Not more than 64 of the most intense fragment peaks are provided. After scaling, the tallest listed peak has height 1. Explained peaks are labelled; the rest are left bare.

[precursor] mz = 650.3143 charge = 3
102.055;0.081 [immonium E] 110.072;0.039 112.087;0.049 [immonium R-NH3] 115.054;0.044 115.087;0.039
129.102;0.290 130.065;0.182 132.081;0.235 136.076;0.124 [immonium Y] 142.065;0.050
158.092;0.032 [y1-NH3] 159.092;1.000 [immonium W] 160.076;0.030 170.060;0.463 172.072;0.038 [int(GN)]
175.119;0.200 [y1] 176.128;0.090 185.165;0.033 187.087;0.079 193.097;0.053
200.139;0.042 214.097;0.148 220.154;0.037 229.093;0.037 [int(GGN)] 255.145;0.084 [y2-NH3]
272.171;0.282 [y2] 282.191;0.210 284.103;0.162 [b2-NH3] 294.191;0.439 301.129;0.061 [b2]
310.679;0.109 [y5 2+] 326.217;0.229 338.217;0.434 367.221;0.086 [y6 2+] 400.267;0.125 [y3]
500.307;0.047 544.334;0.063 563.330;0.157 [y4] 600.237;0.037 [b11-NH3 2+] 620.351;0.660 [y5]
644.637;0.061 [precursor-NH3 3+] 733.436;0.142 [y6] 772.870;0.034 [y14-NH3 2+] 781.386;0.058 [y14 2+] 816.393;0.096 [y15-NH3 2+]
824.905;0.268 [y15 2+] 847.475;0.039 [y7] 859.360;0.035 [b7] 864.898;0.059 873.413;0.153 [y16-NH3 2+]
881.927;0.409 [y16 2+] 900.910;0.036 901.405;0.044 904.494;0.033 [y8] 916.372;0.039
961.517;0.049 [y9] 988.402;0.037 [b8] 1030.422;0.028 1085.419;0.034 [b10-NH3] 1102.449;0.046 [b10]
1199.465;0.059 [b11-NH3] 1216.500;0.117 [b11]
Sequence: WNSGREEEGGNLGYKPR
Estimated confidence: 99%
Not ruled out: nothing close
PTMs: none
Monoisotopic mass: 1947.9187 Da
Cleavages seen: 13 of 16

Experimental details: The specimen is from Synechococcus elongatus PCC 7942 = FACHB-805. Recorded for this sample: strain: PCC 7942; material: isolated thylakoid membranes; genotype: wild type; medium: BG11; treatment: growth light (40 µmol photons m-2 s-1); time: 14 days. The protein sample was treated with trypsin for digestion. Source instrument: Q Exactive.